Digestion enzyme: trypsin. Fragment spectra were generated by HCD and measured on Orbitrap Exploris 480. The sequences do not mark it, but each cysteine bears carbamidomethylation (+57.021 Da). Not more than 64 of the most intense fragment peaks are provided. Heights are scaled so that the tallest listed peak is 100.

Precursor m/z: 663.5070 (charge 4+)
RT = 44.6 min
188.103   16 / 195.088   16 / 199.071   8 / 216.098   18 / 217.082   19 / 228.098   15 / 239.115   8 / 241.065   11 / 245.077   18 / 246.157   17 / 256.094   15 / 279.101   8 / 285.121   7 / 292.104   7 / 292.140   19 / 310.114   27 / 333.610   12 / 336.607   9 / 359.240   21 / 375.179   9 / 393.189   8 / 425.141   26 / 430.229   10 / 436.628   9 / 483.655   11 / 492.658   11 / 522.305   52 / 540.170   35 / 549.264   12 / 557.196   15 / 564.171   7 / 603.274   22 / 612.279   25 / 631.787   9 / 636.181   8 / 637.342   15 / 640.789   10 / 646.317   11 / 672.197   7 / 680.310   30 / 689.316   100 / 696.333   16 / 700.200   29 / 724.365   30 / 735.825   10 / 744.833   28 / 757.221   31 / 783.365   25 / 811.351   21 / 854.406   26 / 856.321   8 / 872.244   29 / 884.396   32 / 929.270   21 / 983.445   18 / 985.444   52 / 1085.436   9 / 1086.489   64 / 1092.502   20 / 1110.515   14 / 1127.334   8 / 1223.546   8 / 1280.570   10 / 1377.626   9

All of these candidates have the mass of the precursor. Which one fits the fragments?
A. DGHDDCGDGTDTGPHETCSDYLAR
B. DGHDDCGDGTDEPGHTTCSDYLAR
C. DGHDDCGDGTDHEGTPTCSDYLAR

Select B (DGHDDCGDGTDEPGHTTCSDYLAR).

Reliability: very strong
Ion assignments: [(246.16, "y2"), (359.24, "y3"), (522.31, "y4"), (724.37, "y6"), (884.40, "y7"), (985.44, "y8"), (1086.49, "y9"), (1223.55, "y10"), (612.28, "y10 2+"), (1280.57, "y11"), (640.79, "y11 2+"), (1377.63, "y12"), (689.32, "y12 2+"), (811.35, "y14 2+"), (310.11, "b3"), (425.14, "b4"), (540.17, "b5"), (700.20, "b6"), (757.22, "b7"), (872.24, "b8"), (436.63, "b8 2+"), (929.27, "b9"), (603.27, "y10-H2O 2+"), (631.79, "y11-H2O 2+"), (680.31, "y12-H2O 2+"), (744.83, "y13-H2O 2+"), (292.10, "b3-H2O"), (1127.33, "b11-H2O"), (564.17, "b11-H2O 2+"), (195.09, "int(GH)"), (199.07, "int(TD-H2O)"), (217.08, "int(TD)"), (239.12, "int(HT)"), (245.08, "int(DE)"), (292.14, "int(PGH)"), (393.19, "int(PGHT)")]